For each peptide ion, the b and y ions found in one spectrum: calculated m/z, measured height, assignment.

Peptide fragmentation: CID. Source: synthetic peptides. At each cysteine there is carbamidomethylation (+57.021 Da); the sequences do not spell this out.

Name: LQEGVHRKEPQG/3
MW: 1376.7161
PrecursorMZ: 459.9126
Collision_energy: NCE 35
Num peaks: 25
204.098 1 y2
242.150 10 b2
301.151 2 y3
357.698 1 y6(2+)
371.193 2 b3
410.725 1 b7(2+)
426.228 2 y7(2+)
428.214 1 b4
430.193 1 y4
474.772 1 b8(2+)
475.762 1 y8(2+)
504.273 12 y9(2+)
527.282 1 b5
539.294 1 b9(2+)
558.288 1 y5
568.794 100 y10(2+)
587.820 1 b10(2+)
632.823 15 y11(2+)
651.849 1 b11(2+)
664.341 1 b6
714.389 1 y6
820.442 1 b7
851.448 1 y7
948.537 1 b8
1007.538 1 y9

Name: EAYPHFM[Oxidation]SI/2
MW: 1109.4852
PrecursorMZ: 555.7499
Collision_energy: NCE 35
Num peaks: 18
201.087 12 b2
219.134 51 y2
364.150 10 b3
366.169 5 y3
373.169 1 b6(2+)
374.178 3 y6(2+)
446.687 11 b7(2+)
455.710 41 y7(2+)
461.203 1 b4
490.203 28 b8(2+)
513.238 10 y4
598.262 5 b5
650.297 10 y5
745.330 2 b6
747.349 100 y6
892.366 17 b7
910.413 27 y7
979.398 12 b8

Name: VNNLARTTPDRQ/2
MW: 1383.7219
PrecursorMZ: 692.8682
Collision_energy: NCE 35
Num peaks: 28
214.119 5 b2
303.178 56 y2
328.162 7 b3
359.180 1 y6(2+)
385.219 1 b7(2+)
418.204 1 y3
437.230 2 y7(2+)
441.246 3 b4
472.749 2 y8(2+)
484.270 1 b9(2+)
512.283 3 b5
515.257 20 y4
529.291 5 y9(2+)
586.313 6 y10(2+)
616.305 12 y5
619.834 62 b11(2+)
643.334 3 y11(2+)
668.384 11 b6
717.353 19 y6
769.432 5 b7
870.479 24 b8
873.454 1 y7
944.491 1 y8
967.532 1 b9
1057.575 1 y9
1082.559 100 b10
1171.618 1 y10
1238.660 1 b11

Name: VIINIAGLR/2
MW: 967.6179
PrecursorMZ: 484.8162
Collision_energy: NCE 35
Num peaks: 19
175.119 4 y1
213.160 32 b2
265.176 1 y5(2+)
288.203 3 y2
322.198 1 y6(2+)
326.244 9 b3
345.224 24 y3
378.740 17 y7(2+)
416.262 42 y4
435.282 3 y8(2+)
440.287 9 b4
529.346 9 y5
553.371 20 b5
624.408 14 b6
643.389 31 y6
681.429 1 b7
756.473 100 y7
794.513 6 b8
869.557 2 y8

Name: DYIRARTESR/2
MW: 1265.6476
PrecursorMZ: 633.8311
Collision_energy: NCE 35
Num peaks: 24
262.151 8 y2
279.098 1 b2
310.164 1 b5(2+)
360.193 1 y6(2+)
388.214 1 b6(2+)
391.194 1 y3
392.182 1 b3
438.244 7 y7(2+)
492.241 2 y4
494.786 2 y8(2+)
503.259 5 b8(2+)
546.775 17 b9(2+)
548.283 4 b4
576.318 100 y9(2+)
619.320 5 b5
648.342 1 y5
719.379 2 y6
775.421 2 b6
875.481 1 y7
876.469 1 b7
988.565 2 y8
1005.511 8 b8
1092.543 5 b9
1151.628 1 y9

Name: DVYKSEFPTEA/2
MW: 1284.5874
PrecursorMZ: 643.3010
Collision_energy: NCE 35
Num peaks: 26
215.103 6 b2
219.098 2 y2
297.150 1 b5(2+)
320.145 2 y3
378.166 5 b3
417.198 74 y4
435.206 1 b7(2+)
454.722 1 y8(2+)
483.732 2 b8(2+)
506.261 7 b4
534.256 2 b9(2+)
536.253 16 y9(2+)
564.266 31 y5
585.787 6 y10(2+)
593.293 2 b5
598.777 26 b10(2+)
693.309 1 y6
722.336 33 b6
780.341 12 y7
869.404 100 b7
908.436 9 y8
966.457 3 b8
1067.504 11 b9
1071.499 24 y9
1170.568 1 y10
1196.547 1 b10

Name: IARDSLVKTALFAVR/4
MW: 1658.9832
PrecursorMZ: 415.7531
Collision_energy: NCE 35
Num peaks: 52
137.597 1 y2(2+)
171.118 1 b3(2+)
173.116 6 y3(2+)
175.119 4 y1
185.128 1 b2
228.632 1 b4(2+)
246.650 37 y4(2+)
272.148 1 b5(2+)
274.187 28 y2
295.184 1 b8(3+)
302.524 1 y8(3+)
303.192 1 y5(2+)
328.690 2 b6(2+)
328.866 2 b9(3+)
335.547 1 y9(3+)
341.230 1 b3
345.224 78 y3
352.545 2 b10(3+)
373.241 1 y10(3+)
378.224 2 b7(2+)
389.235 1 y7(2+)
390.240 18 b11(3+)
402.252 1 y11(3+)
439.263 14 b12(3+)
440.594 1 y12(3+)
442.272 1 b8(2+)
453.282 5 y8(2+)
456.257 1 b4
462.942 12 b13(3+)
492.293 40 y4
492.628 40 y13(3+)
495.964 1 b14(3+)
502.816 16 y9(2+)
516.307 26 y14(3+)
528.314 23 b10(2+)
543.289 4 b5
559.358 1 y10(2+)
584.856 100 b11(2+)
602.874 2 y11(2+)
605.377 1 y5
656.373 4 b6
658.390 36 b12(2+)
660.388 1 y12(2+)
676.414 1 y6
693.909 3 b13(2+)
738.438 1 y13(2+)
755.441 22 b7
777.462 1 y7
883.536 1 b8
905.557 1 y8
984.584 1 b9
1055.621 1 b10

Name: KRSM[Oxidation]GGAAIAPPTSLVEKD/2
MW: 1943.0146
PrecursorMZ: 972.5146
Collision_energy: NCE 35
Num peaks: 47
285.203 1 b2
372.235 2 b3
391.182 3 y3
480.258 2 b10(2+)
490.251 5 y4
493.264 1 y9(2+)
519.271 1 b4
576.292 1 b5
577.311 3 b12(2+)
585.324 2 y11(2+)
603.335 5 y5
627.835 2 b13(2+)
633.314 2 b6
656.361 1 y13(2+)
671.351 7 b14(2+)
684.872 3 y14(2+)
690.367 5 y6
704.351 5 b7
713.383 6 y15(2+)
727.893 9 b15(2+)
775.388 5 b8
777.427 23 b16(2+)
791.415 3 y7
830.417 1 y17(2+)
841.948 46 b17(2+)
888.467 39 y8
888.472 39 b9
905.996 100 b18(2+)
908.467 36 y18(2+)
959.509 85 b10
985.520 81 y9
1056.557 29 y10
1056.562 29 b11
1153.615 1 b12
1169.641 6 y11
1240.678 4 y12
1254.662 4 b13
1311.715 1 y13
1341.694 1 b14
1368.737 1 y14
1425.758 2 y15
1454.778 8 b15
1553.847 10 b16
1572.794 1 y16
1659.826 2 y17
1682.889 6 b17
1815.927 1 y18

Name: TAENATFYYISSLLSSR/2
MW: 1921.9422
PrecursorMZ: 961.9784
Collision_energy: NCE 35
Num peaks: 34
302.135 1 b3
349.183 13 y3
416.178 1 b4
431.753 1 y8(2+)
462.267 28 y4
487.215 8 b5
513.285 1 y9(2+)
575.351 30 y5
588.262 5 b6
594.817 1 y10(2+)
662.383 49 y6
668.351 1 y11(2+)
735.331 12 b7
749.415 85 y7
811.415 2 y14(2+)
862.499 54 y8
875.936 10 y15(2+)
898.394 23 b8
911.455 1 y16(2+)
1025.563 88 y9
1061.457 17 b9
1174.542 35 b10
1188.626 100 y10
1261.573 20 b11
1335.694 51 y11
1348.606 5 b12
1436.742 49 y12
1461.690 24 b13
1507.779 9 y13
1574.774 27 b14
1621.822 5 y14
1661.806 7 b15
1748.838 1 b16
1750.865 1 y15

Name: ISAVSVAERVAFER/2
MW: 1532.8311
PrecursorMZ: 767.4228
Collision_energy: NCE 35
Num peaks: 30
272.160 7 b3
304.162 5 y2
371.229 4 b4
451.230 10 y3
457.259 4 b9(2+)
458.261 2 b5
489.262 5 y8(2+)
506.793 1 b10(2+)
522.267 24 y4
538.796 9 y9(2+)
542.311 1 b11(2+)
557.329 3 b6
582.312 8 y10(2+)
621.336 39 y5
628.366 2 b7
631.846 6 y11(2+)
667.365 15 y12(2+)
710.881 15 y13(2+)
777.437 20 y6
906.479 5 y7
913.510 15 b9
977.516 9 y8
1012.579 13 b10
1076.585 2 y9
1083.616 24 b11
1163.617 7 y10
1230.684 20 b12
1262.685 1 y11
1333.722 2 y12
1359.727 100 b13

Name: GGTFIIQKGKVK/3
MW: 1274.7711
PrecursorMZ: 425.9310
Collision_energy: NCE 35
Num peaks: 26
147.113 4 y1
216.098 11 b3
216.152 11 y4(2+)
246.181 1 y2
280.200 7 y5(2+)
344.229 5 y6(2+)
363.166 3 b4
374.276 1 y3
400.771 53 y7(2+)
423.248 1 b8(2+)
431.298 9 y4
451.758 1 b9(2+)
457.313 72 y8(2+)
476.250 3 b5
515.806 2 b10(2+)
530.847 100 y9(2+)
559.393 5 y5
565.340 29 b11(2+)
581.371 38 y10(2+)
589.334 1 b6
609.882 10 y11(2+)
687.451 1 y6
717.393 1 b7
800.535 1 y7
845.488 1 b8
1030.604 1 b10

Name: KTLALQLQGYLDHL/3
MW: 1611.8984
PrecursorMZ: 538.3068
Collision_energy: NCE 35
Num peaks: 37
207.639 1 b4(2+)
230.150 1 b2
249.140 1 y4(2+)
264.181 1 b5(2+)
269.161 2 y2
328.211 13 b6(2+)
330.671 4 y5(2+)
343.234 3 b3
359.182 5 y6(2+)
384.188 28 y3
384.753 28 b7(2+)
414.271 22 b4
423.211 22 y7(2+)
448.782 41 b8(2+)
477.293 9 b9(2+)
479.753 30 y8(2+)
497.272 28 y4
527.355 34 b5
543.783 1 y9(2+)
558.824 10 b10(2+)
600.325 15 y10(2+)
615.366 9 b11(2+)
635.843 4 y11(2+)
655.414 39 b6
660.335 18 y5
672.880 3 b12(2+)
692.385 3 y12(2+)
717.357 100 y6
741.409 15 b13(2+)
742.909 5 y13(2+)
768.498 21 b7
845.415 23 y7
896.556 4 b8
953.578 2 b9
958.499 7 y8
1086.558 1 y9
1116.641 1 b10

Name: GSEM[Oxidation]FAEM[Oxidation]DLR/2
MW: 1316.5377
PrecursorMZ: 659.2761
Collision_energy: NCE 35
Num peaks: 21
274.103 3 b3
288.203 41 y2
340.158 1 y5(2+)
403.230 45 y3
421.139 11 b4
449.210 4 y7(2+)
522.728 35 y8(2+)
550.265 57 y4
568.207 23 b5
587.249 25 y9(2+)
630.765 8 y10(2+)
639.244 27 b6
679.308 77 y5
750.345 100 y6
768.287 18 b7
897.413 80 y7
915.322 15 b8
1030.349 27 b9
1044.449 21 y8
1143.433 24 b10
1173.491 1 y9